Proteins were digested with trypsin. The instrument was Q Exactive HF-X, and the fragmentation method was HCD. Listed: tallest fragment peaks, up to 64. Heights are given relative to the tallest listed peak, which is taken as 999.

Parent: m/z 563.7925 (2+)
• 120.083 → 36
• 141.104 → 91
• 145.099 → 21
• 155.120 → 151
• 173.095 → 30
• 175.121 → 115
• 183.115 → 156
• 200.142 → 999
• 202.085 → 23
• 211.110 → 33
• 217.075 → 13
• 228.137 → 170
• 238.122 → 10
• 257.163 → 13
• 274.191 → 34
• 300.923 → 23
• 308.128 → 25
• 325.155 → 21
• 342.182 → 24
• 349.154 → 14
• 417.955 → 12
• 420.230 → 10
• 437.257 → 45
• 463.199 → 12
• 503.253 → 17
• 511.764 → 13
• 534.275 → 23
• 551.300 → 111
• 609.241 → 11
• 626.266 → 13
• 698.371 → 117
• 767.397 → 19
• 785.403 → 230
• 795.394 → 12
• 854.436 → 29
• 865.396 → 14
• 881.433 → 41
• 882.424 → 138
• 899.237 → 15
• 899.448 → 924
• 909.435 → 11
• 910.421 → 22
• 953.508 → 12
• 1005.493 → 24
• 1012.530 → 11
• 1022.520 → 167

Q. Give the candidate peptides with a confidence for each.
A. NINSFNYVR 99%

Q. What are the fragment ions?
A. 175.121 [y1], 274.191 [y2], 437.257 [y3], 551.300 [y4], 698.371 [y5], 785.403 [y6], 899.448 [y7], 1012.530 [y8], 228.137 [b2], 342.182 [b3], 257.163 [y2-NH3], 420.230 [y3-NH3], 534.275 [y4-NH3], 767.397 [y6-H2O], 881.433 [y7-H2O], 882.424 [y7-NH3], 211.110 [b2-NH3], 325.155 [b3-NH3], 200.142 [a2], 202.085 [NS internal], 349.154 [NSF internal], 463.199 [NSFN internal], 120.083 [immonium F]

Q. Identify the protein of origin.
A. Aspartyl/glutamyl-tRNA(Asn/Gln) amidotransferase subunit B (gatB, A0AB35G1J9, Leuconostoc gelidum), residues 218 to 226; the same sequence is also encoded elsewhere (other genes: 1).

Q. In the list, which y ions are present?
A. y1, y2, y3, y4, y5, y6, y7 and y8.

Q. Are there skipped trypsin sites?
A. None present.